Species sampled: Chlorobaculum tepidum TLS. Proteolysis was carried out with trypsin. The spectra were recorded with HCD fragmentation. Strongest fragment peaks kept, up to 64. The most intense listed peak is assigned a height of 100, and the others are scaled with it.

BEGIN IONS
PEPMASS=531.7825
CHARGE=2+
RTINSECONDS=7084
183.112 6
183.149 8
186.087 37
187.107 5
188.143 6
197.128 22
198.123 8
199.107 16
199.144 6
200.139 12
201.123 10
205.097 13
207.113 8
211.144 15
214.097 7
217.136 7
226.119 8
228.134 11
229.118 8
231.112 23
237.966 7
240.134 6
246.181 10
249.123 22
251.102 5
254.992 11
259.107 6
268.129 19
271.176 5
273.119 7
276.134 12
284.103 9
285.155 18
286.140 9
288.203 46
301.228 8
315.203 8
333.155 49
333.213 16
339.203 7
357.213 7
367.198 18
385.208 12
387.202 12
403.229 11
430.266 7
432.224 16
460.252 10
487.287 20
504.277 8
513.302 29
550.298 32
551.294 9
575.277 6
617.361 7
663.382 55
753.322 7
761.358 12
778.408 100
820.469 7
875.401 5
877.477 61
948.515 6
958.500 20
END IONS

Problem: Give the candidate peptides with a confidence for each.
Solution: NAVDLFIDR - 0.95

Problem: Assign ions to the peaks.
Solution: 186.087 is b2 | 268.129 is b3-NH3 | 273.119 is y2-NH3 | 285.155 is b3 | 286.140 is AVD internal | 403.229 is y3 | 550.298 is y4 | 663.382 is y5 | 778.408 is y6 | 877.477 is y7 | 948.515 is y8

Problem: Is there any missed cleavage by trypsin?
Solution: There are none.